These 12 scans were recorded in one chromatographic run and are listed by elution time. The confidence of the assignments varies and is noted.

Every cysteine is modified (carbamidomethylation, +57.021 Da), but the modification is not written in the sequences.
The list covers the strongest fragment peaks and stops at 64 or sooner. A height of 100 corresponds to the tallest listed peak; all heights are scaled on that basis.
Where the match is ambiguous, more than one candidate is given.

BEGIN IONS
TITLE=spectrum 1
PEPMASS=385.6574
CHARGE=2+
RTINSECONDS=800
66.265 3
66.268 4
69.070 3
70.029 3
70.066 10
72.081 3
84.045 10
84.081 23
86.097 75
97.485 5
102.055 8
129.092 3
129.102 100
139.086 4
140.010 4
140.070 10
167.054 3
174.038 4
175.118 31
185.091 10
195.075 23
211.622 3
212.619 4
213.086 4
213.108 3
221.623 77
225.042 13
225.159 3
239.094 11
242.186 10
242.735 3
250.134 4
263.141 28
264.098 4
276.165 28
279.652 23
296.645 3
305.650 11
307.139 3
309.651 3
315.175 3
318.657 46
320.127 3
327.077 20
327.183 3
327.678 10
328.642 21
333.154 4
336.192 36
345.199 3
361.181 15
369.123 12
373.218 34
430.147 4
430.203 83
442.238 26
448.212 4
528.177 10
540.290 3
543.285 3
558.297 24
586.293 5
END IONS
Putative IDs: {"KAAS(ph)EAN": "tentative"}
Identified fragments: 84.045: imm(E-H2O), 84.081: imm(K-NH3), 102.055: imm(E)

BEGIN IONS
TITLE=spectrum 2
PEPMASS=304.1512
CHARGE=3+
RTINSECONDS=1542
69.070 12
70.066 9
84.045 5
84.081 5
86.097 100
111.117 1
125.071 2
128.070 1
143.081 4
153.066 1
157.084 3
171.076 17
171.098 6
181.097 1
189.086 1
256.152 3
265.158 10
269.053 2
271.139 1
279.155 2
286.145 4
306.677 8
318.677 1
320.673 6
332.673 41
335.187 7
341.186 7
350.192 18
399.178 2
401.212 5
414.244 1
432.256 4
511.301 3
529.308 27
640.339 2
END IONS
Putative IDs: {"IST(ph)PERK": "fair", "IS(ph)TPERK": "speculative"}
Localization is not certain.
Identified fragments (first sequence): 70.066: imm(P), 84.045: imm(E-H2O), 84.081: imm(K-NH3), 86.097: imm(L/I), 256.152: y4-H2O^2, 265.158: y4^2, 269.053: internal ST(ph), 306.677: y5-H3PO4^2, 350.192: y6-H3PO4^2, 399.178: y6^2, 414.244: y3-H2O, 432.256: y3, 511.301: y4-H2O, 529.308: y4

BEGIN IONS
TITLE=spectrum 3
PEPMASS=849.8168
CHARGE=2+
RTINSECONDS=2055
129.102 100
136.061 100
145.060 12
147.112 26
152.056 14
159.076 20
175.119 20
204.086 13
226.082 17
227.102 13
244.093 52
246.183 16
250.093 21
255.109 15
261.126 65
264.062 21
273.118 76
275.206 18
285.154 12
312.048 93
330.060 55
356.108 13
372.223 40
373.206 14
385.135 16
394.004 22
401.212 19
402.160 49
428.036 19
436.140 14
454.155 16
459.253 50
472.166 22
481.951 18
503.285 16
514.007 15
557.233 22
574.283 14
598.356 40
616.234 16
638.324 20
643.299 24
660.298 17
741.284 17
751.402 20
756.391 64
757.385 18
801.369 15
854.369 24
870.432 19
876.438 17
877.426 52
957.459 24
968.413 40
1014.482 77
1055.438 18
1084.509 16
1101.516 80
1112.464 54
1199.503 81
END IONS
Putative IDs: {"TGNESGSNLS(ph)DSGS(ph)VK": "good", "TGNESGSNLS(ph)DS(ph)GSVK": "speculative"}
Localization is not certain.
PTMs: phosphorylation on S10 and phosphorylation on S14
Formula: C59H101N19O35P2
Precursor mass error: +0.5 ppm
Stretches of unproven order: T1-G2, S5-D11, S12-S14
Identified fragments (first sequence): 129.102: y1-H2O, 147.112: y1, 159.076: b2, 246.183: y2, 255.109: b3-H2O, 273.118: b3, 372.223: y4-H3PO4, 385.135: b4-NH3, 402.160: b4, 459.253: y5-H3PO4, 472.166: b5-NH3, 557.233: y5, 574.283: y6-H3PO4, 741.284: y7-H3PO4, 854.369: y8-H3PO4, 968.413: y9-H3PO4, 1055.438: y10-H3PO4, 1112.464: y11-H3PO4

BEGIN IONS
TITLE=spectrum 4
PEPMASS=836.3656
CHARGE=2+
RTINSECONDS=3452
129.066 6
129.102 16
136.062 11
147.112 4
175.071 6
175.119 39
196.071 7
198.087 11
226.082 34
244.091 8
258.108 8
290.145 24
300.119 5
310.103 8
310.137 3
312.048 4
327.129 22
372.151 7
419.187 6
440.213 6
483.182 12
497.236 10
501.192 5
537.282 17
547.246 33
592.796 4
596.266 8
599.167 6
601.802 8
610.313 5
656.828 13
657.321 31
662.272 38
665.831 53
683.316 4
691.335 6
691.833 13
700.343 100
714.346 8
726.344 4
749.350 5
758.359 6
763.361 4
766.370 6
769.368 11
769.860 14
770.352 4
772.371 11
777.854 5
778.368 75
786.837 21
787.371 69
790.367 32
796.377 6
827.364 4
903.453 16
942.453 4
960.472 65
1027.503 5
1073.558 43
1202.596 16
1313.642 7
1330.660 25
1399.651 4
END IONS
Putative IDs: {"SSS(ph)QELGLKDQEDR": "firm"}
PTMs: phosphorylation on S3
Formula: C63H107N20O31P
Precursor mass error: +1.1 ppm
Protein match: SPARC-like protein 1 (SPARCL1, F6R2E7)
Stretches of unproven order: none
Identified fragments: 175.071: b2, 175.119: y1, 244.091: b3-H3PO4, 258.108: internal QE, 290.145: y2, 372.151: b4-H3PO4, 419.187: y3, 501.192: b5-H3PO4, 537.282: y9^2, 547.246: y4, 592.796: y10-H2O^2, 599.167: b5, 601.802: y10^2, 656.828: y11-H2O^2, 657.321: y11-NH3^2, 662.272: y5, 665.831: y11^2, 700.343: y12-H3PO4^2, 787.371: precursor-H3PO4^2, 790.367: y6, 827.364: precursor-H2O^2, 903.453: y7, 942.453: y8-H2O, 960.472: y8, 1027.503: b10-H3PO4, 1073.558: y9, 1202.596: y10, 1330.660: y11

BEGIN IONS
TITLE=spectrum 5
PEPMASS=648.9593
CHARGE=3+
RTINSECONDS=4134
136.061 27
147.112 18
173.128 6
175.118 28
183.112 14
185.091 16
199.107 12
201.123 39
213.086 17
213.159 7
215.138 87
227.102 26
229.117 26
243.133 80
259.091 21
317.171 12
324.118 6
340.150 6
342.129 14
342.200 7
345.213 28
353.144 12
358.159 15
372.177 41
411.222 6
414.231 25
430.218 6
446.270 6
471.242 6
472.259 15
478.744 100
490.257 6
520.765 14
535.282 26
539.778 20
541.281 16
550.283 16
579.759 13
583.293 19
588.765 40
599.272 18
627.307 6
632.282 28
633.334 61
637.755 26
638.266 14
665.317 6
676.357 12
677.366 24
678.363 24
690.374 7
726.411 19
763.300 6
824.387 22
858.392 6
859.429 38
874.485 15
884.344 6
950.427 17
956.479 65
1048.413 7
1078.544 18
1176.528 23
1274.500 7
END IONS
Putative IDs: {"IEEVLSPEGS(ph)PSKS(ph)PTK": "good"}
PTMs: phosphorylation on S10 and phosphorylation on S14
Formula: C77H131N19O35P2
Precursor mass error: +1.6 ppm
Stretches of unproven order: I1-E2, L5-S6, P7-E8, G9-S10, P11-S14, P15-T16
Identified fragments: 147.112: y1, 215.138: a2, 243.133: b2, 340.150: internal EEV-H2O, 342.200: internal EVL, 345.213: y3, 358.159: internal EEV, 372.177: b3, 414.231: y4-H3PO4, 471.242: b4, 588.765: y11-H3PO4^2, 632.282: y12-H3PO4^2, 637.755: y11^2, 726.411: y7-H3PO4, 824.387: y7, 950.427: y9-H3PO4, 1048.413: y9, 1176.528: y11-H3PO4, 1274.500: y11

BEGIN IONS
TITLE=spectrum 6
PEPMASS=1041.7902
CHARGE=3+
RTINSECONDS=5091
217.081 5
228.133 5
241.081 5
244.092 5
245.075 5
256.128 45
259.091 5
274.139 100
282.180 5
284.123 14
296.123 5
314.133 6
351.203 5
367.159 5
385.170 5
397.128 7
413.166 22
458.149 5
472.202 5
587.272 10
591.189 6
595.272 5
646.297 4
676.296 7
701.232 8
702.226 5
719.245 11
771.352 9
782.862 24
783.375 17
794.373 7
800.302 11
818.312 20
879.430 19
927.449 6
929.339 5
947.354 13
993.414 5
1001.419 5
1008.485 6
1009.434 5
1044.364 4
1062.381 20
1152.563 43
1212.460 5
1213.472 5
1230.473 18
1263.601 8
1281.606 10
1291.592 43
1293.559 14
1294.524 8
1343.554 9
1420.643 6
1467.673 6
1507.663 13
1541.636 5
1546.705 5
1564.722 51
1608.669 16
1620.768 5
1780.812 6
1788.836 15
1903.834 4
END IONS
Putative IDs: {"DGSSEDQVEDPALSEPGEEPQRPSPSEPGT": "firm"}
PTMs: none
Formula: C127H195N35O57
Precursor mass error: +1.7 ppm
Stretches of unproven order: D1-D6, P11-A12, S14-E15, G17-E18, P20-Q21, P23-S24, P25-E27, P28-T30
Identified fragments: 217.081: internal SE, 228.133: internal QV, 241.081: internal EE-H2O, 244.092: internal DQ, 245.075: internal ED, 256.128: y3-H2O, 259.091: internal EE, 274.139: y3, 282.180: internal PAL, 284.123: internal DPA, 296.123: internal SEP-H2O, 314.133: internal SEP, 385.170: y4-H2O, 413.166: internal EDPA, 458.149: b5-H2O, 472.202: y5-H2O, 587.272: y6, 591.189: b6, 595.272: internal PSPSEP, 701.232: b7-H2O, 702.226: b7-NH3, 719.245: b7, 771.352: y8, 782.862: y15^2, 800.302: b8-H2O, 818.312: b8, 927.449: y9, 929.339: b9-H2O, 947.354: b9, 1044.364: b10-H2O, 1062.381: b10, 1152.563: y11, 1212.460: b12-H2O, 1213.472: b12-H2O M+1, 1230.473: b12, 1263.601: y12-H2O, 1281.606: y12, 1343.554: b13, 1467.673: y14, 1541.636: b15-H2O, 1546.705: y15-H2O, 1564.722: y15, 1780.812: y17

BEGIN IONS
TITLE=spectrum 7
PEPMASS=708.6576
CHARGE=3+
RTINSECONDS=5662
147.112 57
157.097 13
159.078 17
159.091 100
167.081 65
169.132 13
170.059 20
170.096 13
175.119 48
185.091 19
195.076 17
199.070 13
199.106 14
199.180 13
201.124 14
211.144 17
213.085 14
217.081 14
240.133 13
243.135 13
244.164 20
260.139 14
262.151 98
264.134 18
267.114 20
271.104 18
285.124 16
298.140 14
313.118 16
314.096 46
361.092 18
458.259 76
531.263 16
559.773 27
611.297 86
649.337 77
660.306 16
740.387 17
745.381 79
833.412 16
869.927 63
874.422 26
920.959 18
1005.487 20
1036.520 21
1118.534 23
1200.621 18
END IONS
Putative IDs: {"WTDGSLS(ph)PPTKEPLASDSR": "good", "WTDGS(ph)LSPPTKEPLASDSR": "speculative"}
Localization is not certain.
PTMs: phosphorylation on S7
Formula: C88H139N24O35P
Precursor mass error: -2.9 ppm
Protein match: Rho guanine nucleotide exchange factor 11 (ARHGEF11, G7ME17)
Stretches of unproven order: W1-L6, P9-K11, P13-D17
Identified fragments (first sequence): 159.091: imm(W), 175.119: y1, 260.139: a2, 262.151: y2, 649.337: y12^2, 660.306: b6, 740.387: y14-H3PO4^2, 745.381: y7, 869.927: y17-H3PO4^2, 874.422: y8, 1200.621: y11

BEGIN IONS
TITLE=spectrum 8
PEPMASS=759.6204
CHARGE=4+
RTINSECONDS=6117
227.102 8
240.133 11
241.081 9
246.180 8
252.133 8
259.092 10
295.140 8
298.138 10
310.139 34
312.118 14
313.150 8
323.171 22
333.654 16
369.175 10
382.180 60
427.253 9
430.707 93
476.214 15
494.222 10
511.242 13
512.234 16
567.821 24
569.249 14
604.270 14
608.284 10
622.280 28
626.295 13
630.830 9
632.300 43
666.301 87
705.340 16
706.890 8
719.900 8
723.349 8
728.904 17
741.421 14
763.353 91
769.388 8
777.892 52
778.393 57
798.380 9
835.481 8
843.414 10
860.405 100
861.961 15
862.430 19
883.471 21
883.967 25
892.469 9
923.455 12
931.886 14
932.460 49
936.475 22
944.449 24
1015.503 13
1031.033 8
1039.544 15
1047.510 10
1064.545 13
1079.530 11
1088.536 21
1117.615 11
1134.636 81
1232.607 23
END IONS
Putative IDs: {"RRATLGPTPTT(ph)PPQPPDPSQPPPGPMQH": "speculative", "RRATLGPT(ph)PTTPPQPPDPSQPPPGPMQH": "speculative", "RRATLGPTPT(ph)TPPQPPDPSQPPPGPMQH": "speculative"}
Localization is not certain.
Identified fragments (first sequence): 252.133: internal PPG, 295.140: internal PSQ-H2O, 310.139: internal PPD, 313.150: internal PSQ, 323.171: internal PPQ, 333.654: y6^2, 382.180: y7^2, 427.253: b8^2, 430.707: y8^2, 494.222: internal PPDPS, 567.821: b11-H3PO4^2, 569.249: y5, 608.284: internal PPGPMQ, 622.280: internal PPDPSQ, 632.300: internal PPQPPD, 666.301: y6, 728.904: b14-H3PO4^2, 763.353: y7, 777.892: b14^2, 778.393: b14^2 M+1, 835.481: b8-H2O, 860.405: y8, 883.471: b17-H3PO4^2, 883.967: b17-H3PO4^2 M+1, 923.455: b17-H2O^2, 932.460: b17^2, 1015.503: b19-H2O^2, 1039.544: b20-H3PO4^2, 1079.530: b20-H2O^2, 1088.536: b20^2, 1134.636: b11-H3PO4, 1232.607: b11

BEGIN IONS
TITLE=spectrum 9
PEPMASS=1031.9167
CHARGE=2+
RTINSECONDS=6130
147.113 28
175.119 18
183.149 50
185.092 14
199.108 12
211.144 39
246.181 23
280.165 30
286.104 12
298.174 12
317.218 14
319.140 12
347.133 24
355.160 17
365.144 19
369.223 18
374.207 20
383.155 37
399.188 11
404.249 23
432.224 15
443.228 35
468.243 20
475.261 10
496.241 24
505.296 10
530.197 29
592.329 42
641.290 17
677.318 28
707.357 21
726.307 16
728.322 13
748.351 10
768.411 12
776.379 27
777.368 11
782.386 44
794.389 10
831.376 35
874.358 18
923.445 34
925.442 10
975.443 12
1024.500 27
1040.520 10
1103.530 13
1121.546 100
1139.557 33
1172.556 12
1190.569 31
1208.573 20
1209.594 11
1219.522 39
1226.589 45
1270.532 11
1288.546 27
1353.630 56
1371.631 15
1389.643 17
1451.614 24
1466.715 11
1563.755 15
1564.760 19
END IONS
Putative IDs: {"ESSPLYS(ph)PTFS(ph)DSTSAVK": "good"}
PTMs: phosphorylation on S7 and phosphorylation on S11
Formula: C83H129N19O38P2
Precursor mass error: -1.6 ppm
Stretches of unproven order: E1-Y6, P8-F10
Identified fragments: 147.113: y1, 183.149: internal PL-CO, 185.092: internal SP, 199.108: internal PT, 211.144: internal PL, 246.181: y2, 280.165: internal SPL-H2O, 286.104: b3-H2O, 298.174: internal SPL, 317.218: y3, 374.207: internal PLY, 383.155: b4-H2O, 404.249: y4, 496.241: b5-H2O, 505.296: y5, 592.329: y6, 677.318: b6, 707.357: y7, 726.307: y13-H3PO4^2, 776.379: y8-H3PO4, 831.376: y15-H3PO4^2, 874.358: y8, 923.445: y9-H3PO4, 1024.500: y10-H3PO4, 1121.546: y11-H3PO4, 1219.522: y11, 1288.546: y12-H3PO4, 1451.614: y13-H3PO4

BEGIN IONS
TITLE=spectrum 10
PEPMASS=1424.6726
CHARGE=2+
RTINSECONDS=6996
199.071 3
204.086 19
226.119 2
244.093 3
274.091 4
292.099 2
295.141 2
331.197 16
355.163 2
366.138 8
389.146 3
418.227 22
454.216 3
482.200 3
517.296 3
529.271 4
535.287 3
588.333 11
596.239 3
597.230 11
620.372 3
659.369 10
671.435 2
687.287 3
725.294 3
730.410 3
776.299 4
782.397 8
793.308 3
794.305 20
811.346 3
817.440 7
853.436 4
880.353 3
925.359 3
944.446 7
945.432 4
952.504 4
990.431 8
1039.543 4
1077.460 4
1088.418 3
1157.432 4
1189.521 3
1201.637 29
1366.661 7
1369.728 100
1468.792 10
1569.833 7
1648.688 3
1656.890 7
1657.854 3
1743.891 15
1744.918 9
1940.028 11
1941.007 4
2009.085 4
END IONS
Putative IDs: {"QPSWDQS(ph)PVSSTVPAPSSLSAAAVSPSK": "firm"}
PTMs: phosphorylation on S7
Formula: C120H191N32O46P
Precursor mass error: -0.7 ppm
Protein match: Reticulon (RTN4, I2CTJ8)
Stretches of unproven order: Q1-P2, S3-S7, P8-V9, P14-A15, P16-L19, P26-K28
Identified fragments: 226.119: b2, 244.093: internal DQ, 295.141: b3-H2O, 331.197: y3, 389.146: internal SWD, 418.227: y4, 482.200: b4-NH3, 517.296: y5, 588.333: y6, 596.239: b5-H2O, 597.230: b5-NH3, 659.369: y7, 725.294: b6-NH3, 730.410: y8, 817.440: y9, 1201.637: y13, 1369.728: y15, 1468.792: y16, 1569.833: y17, 1656.890: y18, 1743.891: y19, 1940.028: y21

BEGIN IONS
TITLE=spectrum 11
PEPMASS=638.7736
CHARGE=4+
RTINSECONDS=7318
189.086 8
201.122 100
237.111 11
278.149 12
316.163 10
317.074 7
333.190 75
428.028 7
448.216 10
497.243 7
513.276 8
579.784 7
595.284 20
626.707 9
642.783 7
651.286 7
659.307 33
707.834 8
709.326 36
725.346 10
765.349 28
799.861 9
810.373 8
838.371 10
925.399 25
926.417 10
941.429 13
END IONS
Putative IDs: {"DIQRPDSEHGLS(ph)PDSENFDWK": "firm"}
PTMs: phosphorylation on S12
Formula: C106H155N30O42P
Precursor mass error: +0.0 ppm
Stretches of unproven order: D1-R4, P5-D6, S7-E8, H9-D14, W20-K21
Identified fragments: 201.122: a2, 316.163: y2-NH3, 333.190: y2, 448.216: y3, 497.243: internal QRPD, 513.276: b4, 595.284: y4, 659.307: b12-H3PO4^2, 707.834: b13-H3PO4^2, 709.326: y5, 725.346: b6, 765.349: b14-H3PO4^2, 838.371: y6, 925.399: y7, 941.429: b8

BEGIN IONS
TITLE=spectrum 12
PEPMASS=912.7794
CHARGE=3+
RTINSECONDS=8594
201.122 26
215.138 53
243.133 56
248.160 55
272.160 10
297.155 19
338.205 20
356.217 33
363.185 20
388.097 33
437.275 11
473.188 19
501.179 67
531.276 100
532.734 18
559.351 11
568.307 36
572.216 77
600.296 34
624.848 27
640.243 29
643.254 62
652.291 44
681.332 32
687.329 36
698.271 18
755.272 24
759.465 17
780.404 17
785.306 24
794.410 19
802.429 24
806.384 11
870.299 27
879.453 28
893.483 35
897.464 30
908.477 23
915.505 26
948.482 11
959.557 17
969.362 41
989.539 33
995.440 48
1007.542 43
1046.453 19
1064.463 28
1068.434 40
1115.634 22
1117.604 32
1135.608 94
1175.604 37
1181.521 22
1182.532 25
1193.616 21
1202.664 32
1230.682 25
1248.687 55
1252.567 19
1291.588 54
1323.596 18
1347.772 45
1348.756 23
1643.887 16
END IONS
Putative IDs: {"ELLVSQHTVQLVGGLS(ph)PLSS(ph)PADTK": "firm"}
PTMs: phosphorylation on S16 and phosphorylation on S20
Formula: C113H192N30O44P2
Precursor mass error: -0.7 ppm
Protein match: Apoptotic chromatin condensation inducer in the nucleus (ACIN1, A0A1D5QZ94)
Stretches of unproven order: E1-L2, V4-T8, G13-S16, P17-L18, P21-A22, T24-K25
Identified fragments: 201.122: internal TV, 215.138: a2, 243.133: b2, 248.160: y2, 338.205: b3-H2O, 356.217: b3, 363.185: y3, 437.275: b4-H2O, 531.276: y5, 532.734: y10-H3PO4^2, 568.307: b10^2, 600.296: y6-H3PO4, 624.848: b11^2, 687.329: y7-H3PO4, 698.271: y6, 785.306: y7, 897.464: y9-H3PO4, 908.477: b8, 989.539: b9-H2O, 995.440: y9, 1007.542: b9, 1064.463: y10-H3PO4, 1117.604: b10-H2O, 1135.608: b10, 1182.532: y22-NH3^2, 1230.682: b11-H2O, 1248.687: b11, 1291.588: y13-H3PO4, 1347.772: b12, 1643.887: b16-H3PO4

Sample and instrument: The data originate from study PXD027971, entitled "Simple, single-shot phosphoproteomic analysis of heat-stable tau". The study's record names Macaca mulatta and Rattus norvegicus. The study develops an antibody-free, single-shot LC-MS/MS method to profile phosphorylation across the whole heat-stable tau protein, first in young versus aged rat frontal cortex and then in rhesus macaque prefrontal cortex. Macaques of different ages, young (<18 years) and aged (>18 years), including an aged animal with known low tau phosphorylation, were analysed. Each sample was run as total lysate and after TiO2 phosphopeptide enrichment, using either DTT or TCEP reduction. Sample conditions: material: dorsolateral prefrontal cortex; time: 15.5 years of age; age group: young; extract: heat-stable fraction, TiO2 phosphopeptide enrichment. The peptides come from proteins digested with trypsin. MS instrument: Q Exactive.